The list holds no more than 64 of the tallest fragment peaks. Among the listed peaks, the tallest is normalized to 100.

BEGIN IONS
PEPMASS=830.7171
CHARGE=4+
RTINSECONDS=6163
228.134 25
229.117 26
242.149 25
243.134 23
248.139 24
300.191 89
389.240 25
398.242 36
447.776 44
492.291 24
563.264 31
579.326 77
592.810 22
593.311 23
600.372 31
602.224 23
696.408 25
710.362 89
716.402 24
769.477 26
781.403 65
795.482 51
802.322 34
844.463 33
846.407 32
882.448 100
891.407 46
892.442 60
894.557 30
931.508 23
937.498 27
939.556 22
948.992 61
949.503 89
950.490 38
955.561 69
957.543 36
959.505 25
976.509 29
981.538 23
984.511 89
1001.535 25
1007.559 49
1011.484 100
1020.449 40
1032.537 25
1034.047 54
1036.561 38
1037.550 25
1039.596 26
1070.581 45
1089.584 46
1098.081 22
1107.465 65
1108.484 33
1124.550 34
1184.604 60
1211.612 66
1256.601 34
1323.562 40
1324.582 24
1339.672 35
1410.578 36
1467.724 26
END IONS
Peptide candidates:
* SVLLDKIKNLQVALTSKQQSLETAMSFVAR isolated at M+1, probable
Modified residues: none
Monoisotopic mass: 3317.8381 Da
Bonds covered: 16 of 29
Source protein: Collagen alpha-3(VI) chain (COL6A3, P12111)
Position in protein: 2467-2496
Order not fixed by the main ion series: S1-L3, L4-I7, K8-L10, T15-K17, S20-L21, F27-R30
Fragment matches:
300.191,b3
492.291,y4
579.326,y5
710.362,y6
769.477,b7
781.403,y7
882.448,y8
892.442,y16++
948.992,y17++
984.511,y18++
1011.484,y9
1034.047,y19++
1098.081,y20++
1211.612,y11
1339.672,y12
1467.724,y13

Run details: Sample origin: Homo sapiens. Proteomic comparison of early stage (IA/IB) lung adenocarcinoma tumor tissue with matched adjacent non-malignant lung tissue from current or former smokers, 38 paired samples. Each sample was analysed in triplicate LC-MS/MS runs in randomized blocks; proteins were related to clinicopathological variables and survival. The sample: material: lung tissue; clinical group: lung adenocarcinoma tumor; method: nanoLC-MS/MS, Q Exactive Plus, data-dependent, label-free. Cleaved with trypsin. How were the ions fragmented? By HCD.